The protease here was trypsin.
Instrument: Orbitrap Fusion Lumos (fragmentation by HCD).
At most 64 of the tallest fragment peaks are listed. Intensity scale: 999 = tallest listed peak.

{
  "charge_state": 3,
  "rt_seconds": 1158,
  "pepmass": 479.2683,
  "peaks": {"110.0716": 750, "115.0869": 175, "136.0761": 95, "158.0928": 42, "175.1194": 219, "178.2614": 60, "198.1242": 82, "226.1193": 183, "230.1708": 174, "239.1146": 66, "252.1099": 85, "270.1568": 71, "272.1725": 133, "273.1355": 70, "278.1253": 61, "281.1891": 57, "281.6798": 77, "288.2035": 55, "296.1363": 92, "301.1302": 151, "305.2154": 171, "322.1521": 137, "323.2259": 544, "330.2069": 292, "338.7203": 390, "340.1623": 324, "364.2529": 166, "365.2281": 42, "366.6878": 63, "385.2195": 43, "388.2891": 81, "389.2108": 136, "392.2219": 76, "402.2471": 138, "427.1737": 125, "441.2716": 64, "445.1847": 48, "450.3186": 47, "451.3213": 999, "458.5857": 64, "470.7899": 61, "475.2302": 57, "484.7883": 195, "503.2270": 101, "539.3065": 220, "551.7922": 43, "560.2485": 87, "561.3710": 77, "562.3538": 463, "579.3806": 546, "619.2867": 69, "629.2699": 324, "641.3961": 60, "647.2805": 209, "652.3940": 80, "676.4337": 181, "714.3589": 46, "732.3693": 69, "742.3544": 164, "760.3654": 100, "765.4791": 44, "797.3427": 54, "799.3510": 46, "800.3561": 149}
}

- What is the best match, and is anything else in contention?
  TTHYGSLPQK(+304.21) (very strong)

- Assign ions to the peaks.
  451.3213 (y1) | 579.3806 (y2) | 676.4337 (y3) | 338.7203 (y3 2+) | 340.1623 (b3) | 503.2270 (b4) | 560.2485 (b5) | 647.2805 (b6) | 760.3654 (b7) | 561.3710 (y2-H2O) | 562.3538 (y2-NH3) | 281.6798 (y2-NH3 2+) | 330.2069 (y3-NH3 2+) | 322.1521 (b3-H2O) | 629.2699 (b6-H2O) | 742.3544 (b7-H2O) | 475.2302 (a4) | 619.2867 (a6) | 732.3693 (a7) | 198.1242 (PQ-CO internal) | 226.1193 (PQ internal) | 239.1146 (TH internal) | 273.1355 (HY-CO internal) | 301.1302 (HY internal) | 445.1847 (HYGS internal) | 110.0716 (immonium H) | 136.0761 (immonium Y) | 305.2154 (intact tag)

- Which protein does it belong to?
  Myelin basic protein (Mbp, P04370), residues 196 to 205.

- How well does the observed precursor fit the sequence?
  The expected m/z is 479.2670, making the error +2.7 ppm.